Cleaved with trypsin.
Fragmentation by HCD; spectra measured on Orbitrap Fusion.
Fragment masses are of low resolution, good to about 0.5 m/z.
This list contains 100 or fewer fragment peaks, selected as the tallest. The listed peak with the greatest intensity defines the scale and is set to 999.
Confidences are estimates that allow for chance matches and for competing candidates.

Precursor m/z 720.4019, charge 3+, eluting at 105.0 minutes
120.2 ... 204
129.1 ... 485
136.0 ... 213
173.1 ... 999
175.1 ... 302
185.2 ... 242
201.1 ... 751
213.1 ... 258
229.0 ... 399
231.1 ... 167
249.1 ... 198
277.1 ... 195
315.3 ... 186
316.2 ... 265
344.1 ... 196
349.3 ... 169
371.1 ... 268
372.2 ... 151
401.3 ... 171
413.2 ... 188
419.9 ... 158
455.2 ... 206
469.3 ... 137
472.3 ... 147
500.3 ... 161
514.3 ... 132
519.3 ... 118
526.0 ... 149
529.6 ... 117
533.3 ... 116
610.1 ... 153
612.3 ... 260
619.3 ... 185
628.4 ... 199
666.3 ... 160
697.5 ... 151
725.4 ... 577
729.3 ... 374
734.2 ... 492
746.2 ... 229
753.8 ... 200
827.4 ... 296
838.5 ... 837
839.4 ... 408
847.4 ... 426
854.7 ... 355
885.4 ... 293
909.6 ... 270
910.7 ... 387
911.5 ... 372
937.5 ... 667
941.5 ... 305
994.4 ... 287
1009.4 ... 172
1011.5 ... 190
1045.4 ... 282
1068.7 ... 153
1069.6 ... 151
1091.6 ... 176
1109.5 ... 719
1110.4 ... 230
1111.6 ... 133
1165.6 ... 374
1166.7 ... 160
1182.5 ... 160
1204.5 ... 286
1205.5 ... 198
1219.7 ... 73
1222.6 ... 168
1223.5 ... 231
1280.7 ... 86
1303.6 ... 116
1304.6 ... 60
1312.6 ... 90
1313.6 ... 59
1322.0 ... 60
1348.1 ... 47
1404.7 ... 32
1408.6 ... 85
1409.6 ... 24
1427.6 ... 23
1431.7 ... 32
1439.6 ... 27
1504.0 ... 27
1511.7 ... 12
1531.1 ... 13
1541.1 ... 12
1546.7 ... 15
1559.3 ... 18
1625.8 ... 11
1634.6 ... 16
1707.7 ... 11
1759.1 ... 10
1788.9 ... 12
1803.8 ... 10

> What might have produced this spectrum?
LRDLGGLIVIDFIDM[Oxidation]TPVR - confident

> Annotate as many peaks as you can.
136.0 -> b2++, 175.1 -> y1, 371.1 -> y3, 419.9 -> b8++, 455.2 -> y4-NH3, 469.3 -> b9++, 472.3 -> y4, 526.0 -> b10++, 612.3 -> b6, 619.3 -> y5, 725.4 -> b7, 734.2 -> y6, 838.5 -> b8, 839.4 -> b8 M+1, 847.4 -> y7, 937.5 -> b9, 994.4 -> y8, 1109.5 -> y9, 1110.4 -> y9 M+1, 1165.6 -> b11, 1166.7 -> b11 M+1, 1222.6 -> y10, 1303.6 -> y11-H2O, 1312.6 -> b12, 1313.6 -> b12 M+1, 1788.9 -> b16

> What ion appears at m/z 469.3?
m/z 469.3 = b9++; the first 9 residues (LRDLGGLIV), charge 2+.

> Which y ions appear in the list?
y1, y3, y4, y5, y6, y7, y8, y9 and y10.

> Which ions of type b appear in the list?
b2, b6, b7, b8, b9, b10, b11, b12 and b16.